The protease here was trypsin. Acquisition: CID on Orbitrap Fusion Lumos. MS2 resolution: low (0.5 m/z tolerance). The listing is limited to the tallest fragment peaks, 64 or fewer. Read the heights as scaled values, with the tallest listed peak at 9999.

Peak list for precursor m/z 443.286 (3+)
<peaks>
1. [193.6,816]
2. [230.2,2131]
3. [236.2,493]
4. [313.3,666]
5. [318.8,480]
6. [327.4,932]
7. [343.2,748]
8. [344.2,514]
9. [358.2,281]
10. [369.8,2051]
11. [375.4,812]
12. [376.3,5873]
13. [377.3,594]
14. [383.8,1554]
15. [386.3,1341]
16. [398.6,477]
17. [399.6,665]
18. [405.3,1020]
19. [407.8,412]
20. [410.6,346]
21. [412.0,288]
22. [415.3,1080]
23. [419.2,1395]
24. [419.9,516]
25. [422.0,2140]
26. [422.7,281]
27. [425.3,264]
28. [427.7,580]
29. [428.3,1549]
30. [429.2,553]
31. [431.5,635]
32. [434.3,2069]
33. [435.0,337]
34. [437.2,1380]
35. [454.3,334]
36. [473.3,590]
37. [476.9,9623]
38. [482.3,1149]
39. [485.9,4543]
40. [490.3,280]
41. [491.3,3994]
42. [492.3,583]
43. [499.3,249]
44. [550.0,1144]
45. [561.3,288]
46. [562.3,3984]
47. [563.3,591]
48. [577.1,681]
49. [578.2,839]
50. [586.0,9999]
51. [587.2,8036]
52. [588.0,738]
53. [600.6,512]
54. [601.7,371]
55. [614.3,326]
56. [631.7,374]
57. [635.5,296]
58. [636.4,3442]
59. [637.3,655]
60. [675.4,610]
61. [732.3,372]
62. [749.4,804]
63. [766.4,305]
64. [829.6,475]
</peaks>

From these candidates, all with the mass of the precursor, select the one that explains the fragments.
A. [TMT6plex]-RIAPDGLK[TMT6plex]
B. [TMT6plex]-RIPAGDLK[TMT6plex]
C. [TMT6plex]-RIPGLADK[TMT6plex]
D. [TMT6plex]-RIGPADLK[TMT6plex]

C

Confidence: very strong, 99%
Marked peaks: 376.3 is y1 +K[TMT6plex]; 491.3 is y2 +D; 562.3 is y3 +A; 675.4 is y4 +L; 829.6 is y6 +PG; 415.3 is y6 2+; 386.3 is b1 +[TMT6plex]-R; 193.6 is b1 2+; 499.3 is b2 +I; 327.4 is b4 2+ +PG; 766.4 is b5 +L; 383.8 is b5 2+; 419.2 is b6 2+ +A; 476.9 is b7 2+ +D; 473.3 is y2-H2O; 482.3 is b2-NH3; 377.3 is y1 iso1; 492.3 is y2 iso1; 563.3 is y3 iso1